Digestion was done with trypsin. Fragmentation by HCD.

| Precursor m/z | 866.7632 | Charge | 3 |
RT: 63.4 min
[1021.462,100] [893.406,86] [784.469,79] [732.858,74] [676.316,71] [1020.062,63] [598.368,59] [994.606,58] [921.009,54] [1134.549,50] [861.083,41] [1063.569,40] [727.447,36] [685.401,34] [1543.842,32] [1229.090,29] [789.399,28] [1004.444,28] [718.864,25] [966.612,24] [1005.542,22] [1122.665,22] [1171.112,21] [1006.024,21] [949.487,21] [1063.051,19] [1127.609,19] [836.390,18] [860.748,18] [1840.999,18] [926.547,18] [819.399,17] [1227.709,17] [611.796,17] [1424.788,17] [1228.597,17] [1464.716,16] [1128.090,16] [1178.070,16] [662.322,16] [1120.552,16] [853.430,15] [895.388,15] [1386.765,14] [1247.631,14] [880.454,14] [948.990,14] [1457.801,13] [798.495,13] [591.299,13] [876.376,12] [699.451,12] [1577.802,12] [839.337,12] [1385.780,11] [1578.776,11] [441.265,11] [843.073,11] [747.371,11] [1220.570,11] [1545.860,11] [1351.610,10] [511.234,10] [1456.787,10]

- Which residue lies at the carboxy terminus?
  Lysine, written K.

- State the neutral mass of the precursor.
  By the relation M = (m/z − 1.00728) × 3, M is 2597.268 Da.

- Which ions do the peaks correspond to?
  591.299 -> y4 | 836.390 -> y6 | 893.406 -> y7 | 1021.462 -> y8 | 511.234 -> y8^2 | 1134.549 -> y9 | 1247.631 -> y10 | 880.454 -> y14^2 | 948.990 -> y15^2 | 1005.542 -> y16^2 | 1063.051 -> y17^2 | 1120.552 -> y18^2 | 1178.070 -> y19^2 | 1228.597 -> y20^2 | 819.399 -> y20^3 | 843.073 -> y21^3 | 839.337 -> b8 | 611.796 -> b11^2 | 1351.610 -> b12 | 676.316 -> b12^2 | 1464.716 -> b13 | 732.858 -> b13^2 | 1577.802 -> b14 | 789.399 -> b14^2 | 853.430 -> b15^2 | 876.376 -> y7-17 | 1004.444 -> y8-17 | 860.748 -> prec-18^3 | 861.083 -> prec-17^3 | 949.487 -> y15^2 isotope | 1229.090 -> y20^2 isotope

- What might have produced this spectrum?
  - AATDDDLHRINELIQGNMQRC[Carbamidomethyl]K, probability 90%